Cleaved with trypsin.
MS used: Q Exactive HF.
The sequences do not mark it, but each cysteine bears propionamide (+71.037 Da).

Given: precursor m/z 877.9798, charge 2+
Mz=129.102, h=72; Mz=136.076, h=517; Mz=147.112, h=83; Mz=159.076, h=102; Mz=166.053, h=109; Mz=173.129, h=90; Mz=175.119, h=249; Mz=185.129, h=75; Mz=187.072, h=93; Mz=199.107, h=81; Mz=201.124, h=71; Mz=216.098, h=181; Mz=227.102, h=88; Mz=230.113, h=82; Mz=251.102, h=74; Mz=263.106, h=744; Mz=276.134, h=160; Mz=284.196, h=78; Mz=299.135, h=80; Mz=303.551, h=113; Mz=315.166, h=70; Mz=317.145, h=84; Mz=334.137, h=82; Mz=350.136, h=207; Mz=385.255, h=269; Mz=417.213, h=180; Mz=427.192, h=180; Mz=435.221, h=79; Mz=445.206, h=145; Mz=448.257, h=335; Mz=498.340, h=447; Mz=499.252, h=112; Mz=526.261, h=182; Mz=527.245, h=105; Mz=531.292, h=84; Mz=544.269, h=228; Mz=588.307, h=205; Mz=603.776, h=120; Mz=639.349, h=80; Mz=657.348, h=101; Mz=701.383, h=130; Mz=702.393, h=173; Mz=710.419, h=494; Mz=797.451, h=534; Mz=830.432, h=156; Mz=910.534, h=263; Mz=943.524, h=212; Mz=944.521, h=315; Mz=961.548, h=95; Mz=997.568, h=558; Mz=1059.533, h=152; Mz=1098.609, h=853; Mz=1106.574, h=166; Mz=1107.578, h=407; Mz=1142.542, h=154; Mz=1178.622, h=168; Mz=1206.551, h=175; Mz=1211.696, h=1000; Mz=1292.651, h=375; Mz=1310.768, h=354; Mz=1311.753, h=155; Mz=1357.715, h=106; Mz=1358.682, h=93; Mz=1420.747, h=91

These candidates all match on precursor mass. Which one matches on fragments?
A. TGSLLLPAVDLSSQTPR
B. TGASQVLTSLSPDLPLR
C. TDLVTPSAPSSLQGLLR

B
Match counts for b and y ions: 3 for A, 15 for B and 1 for C.

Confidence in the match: 90%
Peak assignments: 159.076: b2 | 173.129: int SL-CO | 175.119: y1 | 201.124: int SL | 216.098: int SQ | 230.113: b3 | 299.135: b4-H2O | 315.166: int SQV | 317.145: b4 | 385.255: y3 | 427.192: b5-H2O | 445.206: b5 | 498.340: y4 | 526.261: b6-H2O | 527.245: b6-NH3 | 544.269: b6 | 639.349: b7-H2O | 710.419: y6 | 797.451: y7 | 910.534: y8 | 997.568: y9 | 1098.609: y10 | 1211.696: y11 | 1310.768: y12
Probably mixed in: DAFQNAYLELGGLGER (2+), giving 187.072: b2 | 334.137: b3 | 588.307: y6 | 830.432: y8 | 943.524: y9